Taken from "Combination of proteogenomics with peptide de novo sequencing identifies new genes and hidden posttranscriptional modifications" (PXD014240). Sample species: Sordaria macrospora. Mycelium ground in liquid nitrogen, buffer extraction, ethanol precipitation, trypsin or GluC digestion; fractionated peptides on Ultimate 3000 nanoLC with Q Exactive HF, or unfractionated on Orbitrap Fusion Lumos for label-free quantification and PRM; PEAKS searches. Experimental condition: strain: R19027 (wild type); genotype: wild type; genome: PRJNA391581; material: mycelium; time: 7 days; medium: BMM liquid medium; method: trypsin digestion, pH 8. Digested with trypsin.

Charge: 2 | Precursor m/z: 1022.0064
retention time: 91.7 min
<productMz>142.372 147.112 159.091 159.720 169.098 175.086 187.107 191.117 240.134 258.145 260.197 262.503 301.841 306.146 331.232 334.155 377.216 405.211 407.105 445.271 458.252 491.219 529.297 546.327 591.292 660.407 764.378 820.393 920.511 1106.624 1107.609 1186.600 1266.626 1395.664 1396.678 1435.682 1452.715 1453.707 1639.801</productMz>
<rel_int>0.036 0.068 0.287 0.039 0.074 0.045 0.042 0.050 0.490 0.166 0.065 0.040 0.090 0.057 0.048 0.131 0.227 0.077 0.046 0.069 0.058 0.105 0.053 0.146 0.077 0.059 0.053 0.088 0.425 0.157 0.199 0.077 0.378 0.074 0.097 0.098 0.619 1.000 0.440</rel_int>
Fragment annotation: 147.112 is y1, 260.197 is y2, 331.232 is y3, 445.271 is y4, 546.327 is y5, 920.511 is y8, 1106.624 is y10, 1266.626 is y11, 1452.715 is y13, 187.107 is b2, 258.145 is b3, 405.211 is b4, 591.292 is b5, 529.297 is y5-17, 1435.682 is y13-17, 169.098 is b2-18, 240.134 is b3-18, 377.216 is a4, 306.146 is int SAF, 334.155 is int FW, 159.091 is imm W, 1453.707 is y13 13C
Potential peptides:
- VSAFWGEC[+57.0215]SVNFLTNALK 99%
Modified residues: carbamidomethylation on C8
Formula: C93H139N23O27S
Theoretical neutral mass: 2041.9931 Da
Mass error: +2.5 ppm
Explained intensity: 75%
Cleavages seen: 12 of 17
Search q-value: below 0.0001
Residues whose order the peaks leave open: V1-S2, G6-E7, S9-V10, N11-L13